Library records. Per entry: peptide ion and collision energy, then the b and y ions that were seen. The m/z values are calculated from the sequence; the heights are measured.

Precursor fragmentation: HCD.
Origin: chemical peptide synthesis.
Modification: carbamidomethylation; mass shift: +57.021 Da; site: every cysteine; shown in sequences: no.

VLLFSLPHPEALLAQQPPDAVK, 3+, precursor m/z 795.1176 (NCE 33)
147.1128	22	y(1)
213.1598	81	b(2)
246.1812	4	y(2)
313.6790	4	y(6)(2+)
317.2183	11	y(3)
326.2438	14	b(3)
529.2980	16	y(5)
626.3508	100	y(6)
738.9065	6	y(14)(2+)
754.4094	7	y(7)
855.9623	16	y(16)(2+)
882.4680	6	y(8)
912.5043	5	y(17)(2+)
953.5051	17	y(9)
956.0204	11	y(18)(2+)
1029.5546	29	y(19)(2+)
1066.5891	9	y(10)
1086.0966	35	y(20)(2+)
1179.6732	4	y(11)
1250.7103	4	y(12)
1317.7566	7	b(12)
1476.8057	44	y(14)
1710.9174	5	y(16)

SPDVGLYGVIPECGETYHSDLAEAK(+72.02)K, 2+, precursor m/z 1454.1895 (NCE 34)
300.1190	100	b(3)
418.2660	36	y(3)
456.2089	63	b(5)
569.2930	91	b(6)
731.4298	45	y(6)
732.3563	44	b(7)
789.3777	35	b(8)
888.4462	50	b(9)
933.4888	44	y(8)
1334.6587	44	y(11)

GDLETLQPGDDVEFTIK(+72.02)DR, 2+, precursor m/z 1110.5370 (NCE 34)
175.1190	19	y(1)
286.1397	12	b(3)
290.1459	3	y(2)
415.1823	6	b(4)
490.2620	7	y(3)
516.2300	9	b(5)
603.3461	3	y(4)
629.3141	5	b(6)
704.3937	6	y(5)
732.3542	3	y(12)(2+)
757.3727	2	b(7)
851.4622	9	y(6)
980.5048	7	y(7)
1023.4811	1	b(18)(2+)
1079.5731	13	y(8)
1194.6001	11	y(9)
1309.6271	2	y(10)
1366.6486	7	y(11)
1463.7013	100	y(12)
1591.7599	4	y(13)
1704.8439	3	y(14)
1805.8916	1	y(15)

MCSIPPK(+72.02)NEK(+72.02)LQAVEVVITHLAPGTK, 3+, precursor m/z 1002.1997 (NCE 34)
147.1128	38	y(1)
402.2347	100	y(4)
473.2718	70	y(5)
586.3559	25	y(6)
723.4148	26	y(7)
824.4625	41	y(8)
937.5466	37	y(9)
938.5488	32	y(17)(2+)
1003.0701	18	y(18)(2+)
1036.6150	20	y(10)
1135.6833	23	y(11)
1257.2023	26	y(22)(2+)
1264.7260	23	y(12)
1434.8315	15	y(14)

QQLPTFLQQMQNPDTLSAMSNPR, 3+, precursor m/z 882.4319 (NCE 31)
175.1190	38	y(1)
237.1270	1	y(4)(2+)
257.1244	46	b(2)
272.1717	80	y(2)
370.2085	41	b(3)
386.2146	10	y(3)
467.2613	1	b(4)
568.3090	17	b(5)
594.7875	11	y(11)(2+)
604.2872	30	y(5)
675.3243	19	y(6)
715.3774	36	b(6)
762.3563	89	y(7)
828.4614	19	b(7)
875.4404	24	y(8)
956.5200	12	b(8)
976.4880	38	y(9)
1039.4933	2	y(18)(2+)
1084.5786	5	b(9)
1091.5150	6	y(10)
1188.5677	100	y(11)
1215.6190	5	b(10)
1302.6107	36	y(12)
1343.6776	1	b(11)
1430.6693	10	y(13)
1457.7206	2	b(12)
1561.7097	1	y(14)
1817.8269	1	y(16)

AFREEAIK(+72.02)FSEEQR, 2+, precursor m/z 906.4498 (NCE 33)
175.1190	61	y(1)
219.1128	6	b(2)
303.1775	100	y(2)
375.2139	22	b(3)
432.2201	35	y(3)
504.2565	9	b(4)
509.2718	7	b(8)(2+)
561.2627	8	y(4)
633.2991	30	b(5)
648.2947	22	y(5)
704.3362	19	b(6)
795.3632	38	y(6)
797.3970	11	y(12)(2+)
817.4203	29	b(7)
870.9312	8	y(13)(2+)
995.4792	48	y(7)
1017.5364	24	b(8)
1108.5634	27	y(8)
1164.6047	20	b(9)
1179.6005	56	y(9)
1251.6368	9	b(10)
1308.6431	23	y(10)
1380.6794	31	b(11)
1437.6857	36	y(11)
1509.7220	47	b(12)
1637.7805	12	b(13)